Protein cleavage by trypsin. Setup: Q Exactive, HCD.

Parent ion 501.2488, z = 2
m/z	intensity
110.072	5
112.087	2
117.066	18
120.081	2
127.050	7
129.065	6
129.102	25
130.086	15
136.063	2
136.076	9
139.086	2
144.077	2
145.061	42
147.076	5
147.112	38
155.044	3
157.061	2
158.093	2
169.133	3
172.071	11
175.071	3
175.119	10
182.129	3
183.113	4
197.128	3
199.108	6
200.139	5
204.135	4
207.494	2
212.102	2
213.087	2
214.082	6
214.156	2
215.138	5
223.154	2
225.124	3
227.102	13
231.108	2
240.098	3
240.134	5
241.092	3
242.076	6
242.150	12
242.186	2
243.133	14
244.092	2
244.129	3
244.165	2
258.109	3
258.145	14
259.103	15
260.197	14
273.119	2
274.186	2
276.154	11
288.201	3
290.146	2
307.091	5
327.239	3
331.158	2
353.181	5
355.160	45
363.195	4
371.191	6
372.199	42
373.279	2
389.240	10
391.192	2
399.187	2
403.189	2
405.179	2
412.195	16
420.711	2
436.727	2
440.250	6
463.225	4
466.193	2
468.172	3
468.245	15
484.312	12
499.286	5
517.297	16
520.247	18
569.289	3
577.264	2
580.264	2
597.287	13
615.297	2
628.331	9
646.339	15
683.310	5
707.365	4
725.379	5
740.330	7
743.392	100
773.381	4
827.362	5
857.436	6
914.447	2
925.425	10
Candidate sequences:
- SGNPEQLEK (prob. 0.99)
Modifications: none
Molecular formula: C41H68N12O17
Monoisotopic mass: 1000.4825 Da
Share of listed intensity explained: 69%
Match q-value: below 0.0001
Observed mass: 1000.483 Da
Order not shown by the fragments: S1-G2
Assigned peaks: 117.066 is a2; 127.050 is b2-H2O; 129.102 is y1-H2O; 130.086 is y1-NH3; 144.077 is internal-GN-CO; 145.061 is b2; 147.112 is y1; 172.071 is internal-GN; 199.108 is internal-PE-CO; 212.102 is internal-NP; 214.156 is internal-QL-CO; 215.138 is internal-LE-CO; 225.124 is internal-LE-H2O; 227.102 is internal-PE; 231.108 is a3; 240.098 is internal-EQ-H2O; 241.092 is b3-H2O; 242.076 is b3-NH3; 242.150 is internal-QL; 243.133 is internal-LE; 258.109 is internal-EQ; 258.145 is y2-H2O; 259.103 is b3; 276.154 is y2; 353.181 is internal-EQL-H2O; 355.160 is internal-PEQ; 363.195 is y6-H2O 2+; 371.191 is internal-EQL; 372.199 is y6 2+; 389.240 is y3; 420.711 is y7-NH3 2+; 468.172 is b5-NH3; 468.245 is internal-PEQL; 499.286 is y4-H2O; 517.297 is y4; 597.287 is internal-PEQLE; 628.331 is y5-H2O; 646.339 is y5; 725.379 is y6-H2O; 743.392 is y6; 857.436 is y7